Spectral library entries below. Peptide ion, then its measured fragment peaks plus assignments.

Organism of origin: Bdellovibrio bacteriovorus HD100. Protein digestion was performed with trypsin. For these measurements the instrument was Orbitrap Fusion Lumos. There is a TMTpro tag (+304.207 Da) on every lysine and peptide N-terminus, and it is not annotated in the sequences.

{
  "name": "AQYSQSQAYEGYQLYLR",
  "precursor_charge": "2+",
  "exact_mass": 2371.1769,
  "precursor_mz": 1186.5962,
  "masses": [226.811, 226.827, 230.170, 233.180, 235.505, 348.256, 376.251, 451.263, 476.314, 504.310, 564.352, 584.802, 639.381, 667.373, 675.380, 692.408, 745.313, 754.405, 855.471, 882.465, 912.491, 969.496, 1041.531, 1079.542, 1097.557, 1130.249, 1155.774, 1155.924, 1164.079, 1168.590, 1177.592, 1178.079, 1204.600, 1275.630, 1294.237, 1403.696, 1460.692, 1490.731, 1491.714, 1606.905, 1618.772, 1705.814, 1868.888, 1996.926, 2194.033, 2200.013, 2211.051, 2216.061, 2219.090],
  "heights": [29, 100, 16, 8, 9, 18, 65, 11, 10, 74, 9, 42, 17, 33, 15, 13, 12, 20, 12, 26, 62, 19, 23, 11, 36, 11, 10, 10, 10, 26, 23, 40, 36, 44, 11, 14, 15, 42, 16, 9, 20, 50, 30, 27, 25, 11, 71, 33, 13],
  "assignment": ["", "", "", "", "", "a1", "b1", "y3", "a2", "b2", "y4", "", "a3", "b3", "y5-17", "y5", "", "b4", "y6", "b5", "y7", "b6", "y8", "b7-18", "b7", "", "", "", "", "b8", "prec-18(2+)", "prec-17(2+)", "y9", "y10", "", "y11", "b10", "y12", "", "", "y13", "y14", "y15", "y16", "", "", "", "", ""]
}
Certainty: 0.99